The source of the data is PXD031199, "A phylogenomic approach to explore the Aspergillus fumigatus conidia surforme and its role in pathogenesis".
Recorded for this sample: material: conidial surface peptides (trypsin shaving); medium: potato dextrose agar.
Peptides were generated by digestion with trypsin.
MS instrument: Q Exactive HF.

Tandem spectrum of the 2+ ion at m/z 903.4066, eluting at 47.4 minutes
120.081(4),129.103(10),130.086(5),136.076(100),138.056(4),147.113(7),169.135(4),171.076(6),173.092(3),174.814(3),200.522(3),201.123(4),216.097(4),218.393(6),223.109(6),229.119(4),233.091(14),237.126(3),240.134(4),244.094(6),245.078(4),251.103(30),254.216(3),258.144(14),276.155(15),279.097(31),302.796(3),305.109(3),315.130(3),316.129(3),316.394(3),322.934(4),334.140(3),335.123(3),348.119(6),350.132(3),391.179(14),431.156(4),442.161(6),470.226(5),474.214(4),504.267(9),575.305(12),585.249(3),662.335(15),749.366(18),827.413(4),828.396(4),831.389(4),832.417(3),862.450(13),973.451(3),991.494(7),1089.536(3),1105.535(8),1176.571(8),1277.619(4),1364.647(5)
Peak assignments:
y1	147.113
y2	276.155
y3	391.179
y4	504.267
y5	575.305
y6	662.335
y7	749.366
y8	862.450
y9	991.494
y10	1105.535
y11	1176.571
y12	1277.619
y13	1364.647
b2	279.097
b3	442.161
y1-H2O	129.103
y1-NH3	130.086
y2-H2O	258.144
a2	251.103
TA internal	173.092
LS internal	201.123
NE-CO internal	216.097
LD internal	229.119
NE internal	244.094
DE internal	245.078
ANE internal	315.130
Imm-Y	136.076
Possible peptides:
#1 YDYSTANELSSALDEK, 0.99
Mods: none
Formula: C77H116N18O32
Calculated mass: 1804.8003 Da
Precursor error: -0.9 ppm
Matched intensity: 74%
Bond coverage: 14 of 15
Neutral mass: 1804.799 Da
Specificity: one end was not made by the enzyme
Stretches of unproven order: Y1-D2